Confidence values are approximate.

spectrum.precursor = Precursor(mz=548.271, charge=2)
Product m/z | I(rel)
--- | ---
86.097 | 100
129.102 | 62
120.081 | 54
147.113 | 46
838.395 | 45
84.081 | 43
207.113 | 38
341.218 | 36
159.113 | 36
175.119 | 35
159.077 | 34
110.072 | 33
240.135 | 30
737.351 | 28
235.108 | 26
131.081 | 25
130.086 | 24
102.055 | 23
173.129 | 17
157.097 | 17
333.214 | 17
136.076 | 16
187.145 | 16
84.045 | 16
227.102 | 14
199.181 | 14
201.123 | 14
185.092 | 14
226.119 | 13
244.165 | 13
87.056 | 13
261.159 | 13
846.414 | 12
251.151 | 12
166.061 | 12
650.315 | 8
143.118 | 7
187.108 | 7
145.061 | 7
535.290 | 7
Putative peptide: ASVTSDMASVK, probability 99%
PTMs: none | Formula: C44H78N12O18S | Monoisotopic mass: 1094.5278 Da | Share of listed intensity explained: 37% | Source protein: Subtilisin-like protease (LOC100815413, I1K2B5) | Species: Glycine max | Observed mass: 1094.527 Da | Residues the ladder does not order: A1-S2, M7-A8, S9-V10
Peak annotations: y1-H2O 129.102; y1 147.113; y8 838.395; imm K-NH3 84.081; b2 159.077; b3-H2O 240.135; y7 737.351; a2 131.081; y1-NH3 130.086; y3 333.214; y6 650.315; y5 535.290

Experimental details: Source species: Glycine max. Sample conditions: material: leaf; setting: growth chamber, vermiculite; time: 28 days after planting. The enzyme used for digestion was trypsin. Data acquired on Q Exactive HF.